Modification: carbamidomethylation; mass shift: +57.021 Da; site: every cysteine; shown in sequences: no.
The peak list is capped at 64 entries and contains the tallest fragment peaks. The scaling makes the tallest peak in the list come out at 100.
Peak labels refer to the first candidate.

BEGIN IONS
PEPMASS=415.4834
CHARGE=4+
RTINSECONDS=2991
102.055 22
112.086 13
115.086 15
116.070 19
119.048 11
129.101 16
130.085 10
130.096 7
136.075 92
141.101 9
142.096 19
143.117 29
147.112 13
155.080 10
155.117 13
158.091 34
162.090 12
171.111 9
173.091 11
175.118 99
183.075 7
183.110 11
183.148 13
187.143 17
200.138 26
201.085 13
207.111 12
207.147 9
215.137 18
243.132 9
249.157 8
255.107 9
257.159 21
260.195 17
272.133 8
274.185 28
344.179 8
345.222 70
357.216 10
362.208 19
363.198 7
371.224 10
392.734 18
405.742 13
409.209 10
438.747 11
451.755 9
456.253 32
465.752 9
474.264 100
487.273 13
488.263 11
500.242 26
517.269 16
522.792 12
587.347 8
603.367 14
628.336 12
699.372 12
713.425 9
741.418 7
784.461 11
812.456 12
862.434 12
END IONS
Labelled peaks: 175.118 y1+, 274.185 y2+, 345.222 y3+, 474.264 y4+, 587.347 y5+, 500.242 b4+, 628.336 b5+, 741.418 b6+, 488.263 b8++, 158.091 y1-NH3+, 257.159 y2-NH3+, 456.253 y4-H2O+, 362.208 b6-H2O++, 713.425 a6+, 143.117 int. AV-CO, 171.111 int. AV, 173.091 int. EA-CO, 183.075 int. EA-H2O, 201.085 int. EA, 215.137 int. LE-CO, 243.132 int. LE, 272.133 int. DR, 102.055 Imm-E, 112.086 Imm-R-NH3, 136.075 Imm-Y
Candidate peptides:
- IDRDKLYAPLEAVR (prob. 99%)
Molecular formula: C74H123N21O22 | Theoretical neutral mass: 1657.9152 Da | Mass error: -6.4 ppm | Share of listed intensity explained: 59% | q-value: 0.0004 | Source protein: Large ribosomal subunit protein uL1 (rplA, P48950) | Organism: Streptomyces coelicolor | Residues whose order the peaks leave open: I1-D4, Y7-A8

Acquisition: The sample under study is from Streptomyces coelicolor A3(2). Sample details: strain: A3(2); material: 70S ribosome fraction; genotype: wblC deletion mutant; treatment: tetracycline; dose: 0.25 µg/ml; time: 2 h. Protease for the digest: trypsin. Acquired on Q Exactive with HCD.